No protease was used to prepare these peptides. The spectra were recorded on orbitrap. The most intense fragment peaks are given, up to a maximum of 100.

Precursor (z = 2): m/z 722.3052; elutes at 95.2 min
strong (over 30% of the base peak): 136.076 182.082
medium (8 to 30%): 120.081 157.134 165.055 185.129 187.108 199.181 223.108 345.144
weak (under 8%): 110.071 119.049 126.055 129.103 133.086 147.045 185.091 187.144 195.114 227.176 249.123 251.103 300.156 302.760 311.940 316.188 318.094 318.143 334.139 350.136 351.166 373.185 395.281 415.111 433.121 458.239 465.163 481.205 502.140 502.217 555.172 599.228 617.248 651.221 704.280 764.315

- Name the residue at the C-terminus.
  The residue is tyrosine (Y).

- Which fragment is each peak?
  immonium F (120.081) | immonium Y (136.076) | a2 (157.134) | y1 (182.082) | b2 (185.129) | internal-SY-CO (223.108) | internal-FT (249.123) | internal-SY (251.103) | b3 (300.156) | internal-DDS (318.094) | y2 (345.144) | internal-SDF (350.136) | internal-DDSD (433.121) | internal-DSDF (465.163) | b5 (502.217) | b6-H2O (599.228) | b6 (617.248) | b7 (764.315)

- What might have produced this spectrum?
  ALDDSDFFTSYY, near certain, 99%

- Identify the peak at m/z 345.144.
  The peak at m/z 345.144 belongs to y2, i.e. the last 2 residues (YY), charge 1+.

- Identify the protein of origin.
  Tetratricopeptide repeat protein 17 (TTC17, Q96AE7), residues 288 to 299.

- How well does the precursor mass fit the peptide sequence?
  The calculated m/z is 722.3012, so the error is +5.6 ppm.